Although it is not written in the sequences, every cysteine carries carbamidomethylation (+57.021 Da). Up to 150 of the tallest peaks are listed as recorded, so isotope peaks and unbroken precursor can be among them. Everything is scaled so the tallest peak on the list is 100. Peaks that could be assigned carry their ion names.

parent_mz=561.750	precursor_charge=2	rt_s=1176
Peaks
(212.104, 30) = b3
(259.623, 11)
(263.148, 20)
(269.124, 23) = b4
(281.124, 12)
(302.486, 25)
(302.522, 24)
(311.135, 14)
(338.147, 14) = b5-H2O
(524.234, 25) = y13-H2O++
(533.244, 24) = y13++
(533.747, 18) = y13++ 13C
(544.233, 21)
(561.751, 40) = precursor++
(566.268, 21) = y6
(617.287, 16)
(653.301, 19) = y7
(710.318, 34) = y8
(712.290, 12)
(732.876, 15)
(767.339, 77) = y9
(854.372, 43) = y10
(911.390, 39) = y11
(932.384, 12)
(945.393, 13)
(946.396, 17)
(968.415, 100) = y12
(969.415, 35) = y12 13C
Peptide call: GPGGSGGSGGYGGR, 99%
Molecular formula: C44H67N17O18; Monoisotopic mass: 1121.4850 Da; Intensity explained: 72%; Bonds covered: 8 of 13; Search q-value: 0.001; From protein: Heterogeneous nuclear ribonucleoproteins A2/B1 (HNRNPA2B1, P22626); Specificity: one end was not made by the enzyme; Residues the ladder does not order: G9-R14

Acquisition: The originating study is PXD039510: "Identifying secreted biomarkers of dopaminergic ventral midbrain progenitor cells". The biological source of the sample is Homo sapiens. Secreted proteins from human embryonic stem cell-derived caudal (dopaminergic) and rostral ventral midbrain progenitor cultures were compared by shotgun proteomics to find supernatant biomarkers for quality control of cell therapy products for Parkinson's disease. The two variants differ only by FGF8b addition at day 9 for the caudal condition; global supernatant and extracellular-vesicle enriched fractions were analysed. Protease used: trypsin. Fragmentation type: HCD.